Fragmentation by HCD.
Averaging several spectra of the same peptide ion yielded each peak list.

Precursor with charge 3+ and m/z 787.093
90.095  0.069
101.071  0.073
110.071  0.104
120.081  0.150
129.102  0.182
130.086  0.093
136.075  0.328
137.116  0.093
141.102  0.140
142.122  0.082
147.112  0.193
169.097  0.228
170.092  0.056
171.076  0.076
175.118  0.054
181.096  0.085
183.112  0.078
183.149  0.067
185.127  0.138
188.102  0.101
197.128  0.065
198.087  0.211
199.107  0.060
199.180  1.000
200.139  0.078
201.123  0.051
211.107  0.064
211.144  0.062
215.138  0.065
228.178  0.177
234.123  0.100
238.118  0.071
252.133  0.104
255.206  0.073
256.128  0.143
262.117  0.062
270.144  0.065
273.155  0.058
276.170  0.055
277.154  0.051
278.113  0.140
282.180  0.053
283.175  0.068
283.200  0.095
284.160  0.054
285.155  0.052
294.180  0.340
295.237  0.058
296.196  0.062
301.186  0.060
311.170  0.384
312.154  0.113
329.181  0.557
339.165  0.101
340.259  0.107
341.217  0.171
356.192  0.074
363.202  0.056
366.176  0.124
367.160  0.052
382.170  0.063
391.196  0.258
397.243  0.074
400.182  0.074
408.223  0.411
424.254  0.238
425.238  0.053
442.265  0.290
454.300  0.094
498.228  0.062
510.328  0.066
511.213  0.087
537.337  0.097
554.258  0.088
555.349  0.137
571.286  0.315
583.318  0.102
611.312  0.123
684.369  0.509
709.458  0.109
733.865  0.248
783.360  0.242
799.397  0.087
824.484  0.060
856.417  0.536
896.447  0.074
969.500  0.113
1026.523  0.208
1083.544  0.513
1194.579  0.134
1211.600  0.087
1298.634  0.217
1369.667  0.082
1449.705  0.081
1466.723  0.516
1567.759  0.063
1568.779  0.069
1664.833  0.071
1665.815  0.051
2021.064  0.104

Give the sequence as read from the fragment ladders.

The precursor's neutral mass is 2358.257 Da, given m/z 787.093 and charge 3+.

Take water plus a proton (19.018) as the start and read the y series from the C-terminus:
y1 147.112: +128.094 = K
y2 294.180: +147.068 = F
y3 408.223: +114.043 = N
y4 571.286: +163.063 = Y
y5 684.369: +113.083 = L/I
y6 799.397: +115.028 = D
y7 856.417: +57.020 = G
y8 969.500: +113.083 = L/I
y9 1026.523: +57.023 = G
y10 1083.544: +57.021 = G
y11 1211.600: +128.056 = Q
y12 1298.634: +87.034 = S
y13 1369.667: +71.033 = A
y14 1466.723: +97.056 = P
y15 1567.759: +101.036 = T
y 2021.064: +453.305 = a stretch that the mass alone does not identify
Interval from the last y ion to the full peptide (MH+): 338.20 = a stretch that the mass alone does not identify

Reading, N- to C-terminus: <338.20><453.305>TPASQGGLGDLYNFK (unresolved stretches are given as masses). Mass does not tell L from I, so L stands for either.

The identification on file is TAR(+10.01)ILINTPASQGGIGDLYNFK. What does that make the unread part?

- TAR(+10.01): calculated 338.194, observed 338.20
- ILIN: calculated 453.295, observed 453.305
Whole peptide: calculated 2358.257 Da, measured 2358.257.

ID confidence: 0.99
What each peak is: 101.071: imm(Q); 120.081: imm(F); 129.102: y1-H2O; 130.086: y1-NH3; 136.075: imm(Y); 147.112: y1; 238.118: int PAS-H2O; 252.133: int TPA-H2O; 256.128: int PAS; 270.144: int TPA; 276.170: y2-H2O; 277.154: y2-NH3; 285.155: int GGIG; 294.180: y2; 311.170: int INT-H2O; 329.181: int INT; 340.259: int ILI; 341.217: int LIN; 356.192: int QGGI; 391.196: y3-NH3; 408.223: y3; 442.265: int LINT; 454.300: int ILIN; 498.228: int PASQGG; 554.258: y4-NH3; 571.286: y4; 684.369: y5; 733.865: y14++; 799.397: y6; 856.417: y7; 969.500: y8; 1026.523: y9; 1083.544: y10; 1194.579: y11-NH3; 1211.600: y11; 1298.634: y12; 1369.667: y13; 1449.705: y14-NH3; 1466.723: y14; 1567.759: y15; 1568.779: y15 M+1; 2021.064: y19